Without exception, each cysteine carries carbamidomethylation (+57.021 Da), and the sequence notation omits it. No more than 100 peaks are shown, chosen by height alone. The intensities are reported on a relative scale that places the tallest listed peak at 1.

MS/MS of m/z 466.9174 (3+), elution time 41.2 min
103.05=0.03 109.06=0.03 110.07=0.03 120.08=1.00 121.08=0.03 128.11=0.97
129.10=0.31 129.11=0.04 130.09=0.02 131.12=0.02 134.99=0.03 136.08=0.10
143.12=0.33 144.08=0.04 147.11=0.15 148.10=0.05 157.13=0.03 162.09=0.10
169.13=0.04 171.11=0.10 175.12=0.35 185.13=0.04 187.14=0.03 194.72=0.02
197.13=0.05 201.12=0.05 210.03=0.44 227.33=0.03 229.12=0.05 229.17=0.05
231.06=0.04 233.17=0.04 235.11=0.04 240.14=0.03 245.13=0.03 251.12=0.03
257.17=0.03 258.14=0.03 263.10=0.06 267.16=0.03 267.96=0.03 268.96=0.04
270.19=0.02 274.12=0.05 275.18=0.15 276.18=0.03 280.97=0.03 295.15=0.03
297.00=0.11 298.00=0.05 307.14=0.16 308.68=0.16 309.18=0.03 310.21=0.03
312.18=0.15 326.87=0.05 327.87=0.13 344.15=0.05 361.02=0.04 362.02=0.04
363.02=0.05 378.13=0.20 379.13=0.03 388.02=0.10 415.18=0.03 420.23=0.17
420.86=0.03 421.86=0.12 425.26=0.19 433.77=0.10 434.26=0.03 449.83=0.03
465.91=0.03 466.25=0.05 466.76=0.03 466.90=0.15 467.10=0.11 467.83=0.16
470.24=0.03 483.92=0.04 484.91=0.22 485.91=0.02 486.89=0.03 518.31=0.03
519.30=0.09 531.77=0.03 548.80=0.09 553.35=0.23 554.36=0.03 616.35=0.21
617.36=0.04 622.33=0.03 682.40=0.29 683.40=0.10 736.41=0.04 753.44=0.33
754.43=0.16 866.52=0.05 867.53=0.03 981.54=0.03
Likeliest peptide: [+42.0106]-LFDDLAEKIHR (confidence 99%)
PTMs: acetylation on the N-terminus | Elemental formula: C63H99N17O19 | Calculated monoisotopic mass: 1397.7303 Da | Share of listed intensity explained: 51% | Backbone bonds with an ion: 10 of 10 | Protein: Proteasome activator complex subunit 4 (PSME4, Q14997) | Position in protein: 1075-1085 | Organism: Homo sapiens | Precursor neutral mass: 1397.730 Da | Order taken from the database: none
Peak identities:
  175.12 y1+
  312.18 y2+
  425.26 y3+
  553.35 y4+
  682.40 y5+
  753.44 y6+
  866.52 y7+
  433.77 y7++
  981.54 y8+
  548.80 y9++
  622.33 y10++
  295.15 y2-NH3+
  736.41 y6-NH3+
  128.11 a1+
  275.18 a2+
  157.13 internal-LA-CO
  185.13 internal-LA
  201.12 internal-DL-CO
  229.12 internal-DL
  231.06 internal-DD
  235.11 internal-FD-CO
  240.14 internal-EK-H2O
  258.14 internal-EK
  263.10 internal-FD
  344.15 internal-DDL
  378.13 internal-FDD
  415.18 internal-DDLA
  110.07 Imm-H
  120.08 Imm-F
  121.08 Imm-F isotope
  129.11 a1+ isotope
  276.18 a2+ isotope
  379.13 internal-FDD isotope
  434.26 y7++ isotope
  554.36 y4+ isotope
  683.40 y5+ isotope
  754.43 y6+ isotope
  867.53 y7+ isotope

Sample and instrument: Derived from Homo sapiens. The sample: material: ejaculated spermatozoa. Enzyme used for proteolysis: trypsin. Fragmentation = HCD.